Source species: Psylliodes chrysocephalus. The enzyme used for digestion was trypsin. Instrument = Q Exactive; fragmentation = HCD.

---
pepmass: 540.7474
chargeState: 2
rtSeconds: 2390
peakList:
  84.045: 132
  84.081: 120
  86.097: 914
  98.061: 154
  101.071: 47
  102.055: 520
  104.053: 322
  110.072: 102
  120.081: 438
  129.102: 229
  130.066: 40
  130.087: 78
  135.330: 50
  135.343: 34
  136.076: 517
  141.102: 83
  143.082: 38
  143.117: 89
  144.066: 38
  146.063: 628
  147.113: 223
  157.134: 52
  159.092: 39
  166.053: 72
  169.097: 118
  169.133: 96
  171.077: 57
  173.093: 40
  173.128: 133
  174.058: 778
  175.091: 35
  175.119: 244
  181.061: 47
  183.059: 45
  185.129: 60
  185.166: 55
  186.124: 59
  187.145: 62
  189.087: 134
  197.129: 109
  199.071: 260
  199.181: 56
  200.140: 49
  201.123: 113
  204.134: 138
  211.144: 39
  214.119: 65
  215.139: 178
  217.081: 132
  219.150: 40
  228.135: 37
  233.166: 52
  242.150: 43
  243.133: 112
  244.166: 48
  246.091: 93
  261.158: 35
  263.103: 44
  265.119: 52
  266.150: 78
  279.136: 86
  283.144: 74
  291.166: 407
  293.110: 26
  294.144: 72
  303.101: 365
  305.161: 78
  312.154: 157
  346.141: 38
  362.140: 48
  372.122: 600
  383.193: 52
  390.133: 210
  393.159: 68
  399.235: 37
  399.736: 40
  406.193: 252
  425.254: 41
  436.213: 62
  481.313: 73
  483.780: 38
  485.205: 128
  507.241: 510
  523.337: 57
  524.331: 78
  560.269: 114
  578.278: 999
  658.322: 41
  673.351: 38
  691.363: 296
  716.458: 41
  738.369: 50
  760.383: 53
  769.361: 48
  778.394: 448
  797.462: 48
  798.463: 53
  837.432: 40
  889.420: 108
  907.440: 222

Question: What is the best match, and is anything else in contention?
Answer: [+42.0106]-MESLATDSGK
Posterior probability: 99%

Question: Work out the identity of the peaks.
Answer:
m/z 147.113: y1
m/z 204.134: y2
m/z 291.166: y3
m/z 406.193: y4
m/z 507.241: y5
m/z 578.278: y6
m/z 691.363: y7
m/z 778.394: y8
m/z 907.440: y9
m/z 174.058: b1
m/z 303.101: b2
m/z 390.133: b3
m/z 129.102: y1-H2O
m/z 130.087: y1-NH3
m/z 186.124: y2-H2O
m/z 560.269: y6-H2O
m/z 673.351: y7-H2O
m/z 760.383: y8-H2O
m/z 889.420: y9-H2O
m/z 372.122: b3-H2O
m/z 485.205: b4-H2O
m/z 146.063: a1
m/z 362.140: a3
m/z 157.134: internal-LA-CO
m/z 173.093: internal-AT
m/z 173.128: internal-SL-CO
m/z 185.129: internal-LA
m/z 189.087: internal-ES-CO
m/z 199.071: internal-ES-H2O
m/z 201.123: internal-SL
m/z 217.081: internal-ES
m/z 84.045: imm. E-H2O
m/z 84.081: imm. K-NH3
m/z 86.097: imm. L/I
m/z 102.055: imm. E
m/z 104.053: imm. M

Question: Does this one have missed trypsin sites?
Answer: No site was missed.